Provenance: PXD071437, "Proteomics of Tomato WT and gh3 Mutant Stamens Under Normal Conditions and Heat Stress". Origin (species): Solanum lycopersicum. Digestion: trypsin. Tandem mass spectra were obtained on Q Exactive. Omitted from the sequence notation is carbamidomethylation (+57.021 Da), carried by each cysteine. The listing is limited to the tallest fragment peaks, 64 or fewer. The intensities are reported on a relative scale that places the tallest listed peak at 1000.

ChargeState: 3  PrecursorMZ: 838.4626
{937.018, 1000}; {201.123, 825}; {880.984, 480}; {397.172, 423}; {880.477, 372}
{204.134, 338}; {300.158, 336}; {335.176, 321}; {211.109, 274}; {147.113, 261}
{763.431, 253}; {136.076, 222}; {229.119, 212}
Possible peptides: {"EVADLILSFPEERPVIVLSAMGK": "high, 90%"}
PTMs: none; Theoretical neutral mass: 2512.3611 Da; Backbone bonds with an ion: 8 of 22; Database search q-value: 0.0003; Source protein: aspartate kinase (LOC101258399, A0A3Q7E763); Protein positions: 99-121; Species: Solanum lycopersicum; Measured neutral mass: 2512.366 Da
Fragment annotation: y17^2 at 937.018 | a2 at 201.123 | y16^2+i at 880.984 | b4-18 at 397.172 | y16^2 at 880.477 | y2 at 204.134 | b3 at 300.158 | y3 at 335.176 | b2-18 at 211.109 | y1 at 147.113 | y14^2 at 763.431 | b2 at 229.119